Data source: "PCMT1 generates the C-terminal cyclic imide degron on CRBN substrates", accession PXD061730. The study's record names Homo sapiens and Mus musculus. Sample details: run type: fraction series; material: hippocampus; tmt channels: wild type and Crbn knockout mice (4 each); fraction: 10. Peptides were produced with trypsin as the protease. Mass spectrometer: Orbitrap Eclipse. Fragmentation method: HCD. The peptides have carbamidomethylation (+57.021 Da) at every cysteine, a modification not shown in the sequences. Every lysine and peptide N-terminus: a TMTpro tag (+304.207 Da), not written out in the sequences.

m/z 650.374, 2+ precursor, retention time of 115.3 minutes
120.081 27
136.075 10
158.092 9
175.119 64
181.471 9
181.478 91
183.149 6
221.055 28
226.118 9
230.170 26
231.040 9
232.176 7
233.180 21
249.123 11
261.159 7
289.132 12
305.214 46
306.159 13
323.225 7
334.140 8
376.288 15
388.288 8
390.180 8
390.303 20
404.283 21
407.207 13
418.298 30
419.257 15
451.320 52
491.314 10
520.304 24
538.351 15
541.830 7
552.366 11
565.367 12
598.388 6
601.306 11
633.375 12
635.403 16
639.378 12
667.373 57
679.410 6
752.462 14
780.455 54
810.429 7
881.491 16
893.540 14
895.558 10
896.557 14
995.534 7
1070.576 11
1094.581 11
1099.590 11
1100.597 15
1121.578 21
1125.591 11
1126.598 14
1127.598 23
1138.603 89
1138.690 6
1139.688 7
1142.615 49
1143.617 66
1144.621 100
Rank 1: NTFLLTMR
Certainty: 99%
Mods: only the fixed ones
Molecular formula: C52[13C]7H99N13[15N]2O15S
From protein: Adenylate cyclase type 3 (Adcy3, Q8VHH7)
Taxon: Mus musculus
Precursor neutral mass: 1298.733 Da
Assigned peaks: {"Imm-F": 120.081, "y1-NH3": 158.092, "y1": 175.119, "y2-NH3": 289.132, "intact tag": 305.214, "y2": 306.159, "y3-NH3": 390.180, "y3": 407.207, "b1": 419.257, "b2": 520.304, "y5": 633.375, "a3": 639.378, "b3": 667.373, "a4": 752.462, "b4": 780.455, "y7": 881.491, "b5": 893.540}